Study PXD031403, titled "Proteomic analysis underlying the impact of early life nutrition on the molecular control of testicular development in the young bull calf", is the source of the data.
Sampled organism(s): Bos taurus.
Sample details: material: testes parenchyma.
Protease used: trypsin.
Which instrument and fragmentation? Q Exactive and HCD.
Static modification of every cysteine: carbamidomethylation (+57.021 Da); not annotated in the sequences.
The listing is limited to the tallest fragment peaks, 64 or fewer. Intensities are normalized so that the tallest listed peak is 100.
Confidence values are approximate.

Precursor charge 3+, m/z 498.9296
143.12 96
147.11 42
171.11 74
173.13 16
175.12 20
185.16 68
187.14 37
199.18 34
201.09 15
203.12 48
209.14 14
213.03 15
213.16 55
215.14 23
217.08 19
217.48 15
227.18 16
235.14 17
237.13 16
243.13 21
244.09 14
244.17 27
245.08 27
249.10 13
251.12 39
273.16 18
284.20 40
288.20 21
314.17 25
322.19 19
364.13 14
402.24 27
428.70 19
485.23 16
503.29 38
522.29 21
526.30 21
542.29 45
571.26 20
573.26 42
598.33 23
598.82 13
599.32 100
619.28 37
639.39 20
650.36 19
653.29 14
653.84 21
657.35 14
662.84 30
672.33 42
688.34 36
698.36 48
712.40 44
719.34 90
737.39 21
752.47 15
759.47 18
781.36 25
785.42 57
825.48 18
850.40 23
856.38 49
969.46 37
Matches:
1) VAELILHGQEEEK (98%)
PTMs: none | Calculated mass: 1493.7726 Da | Precursor error: -3.7 ppm | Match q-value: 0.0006 | Protein's organism: Bos taurus | Order not shown by the fragments: H7-E12
Annotation: 147.11: y1 | 856.38: y7 | 428.70: y7 2+ | 969.46: y8 | 485.23: y8 2+ | 598.33: y10 2+ | 662.84: y11 2+ | 698.36: y12 2+ | 171.11: b2 | 653.84: y11-H2O 2+ | 143.12: a2 | 314.17: int(AEL)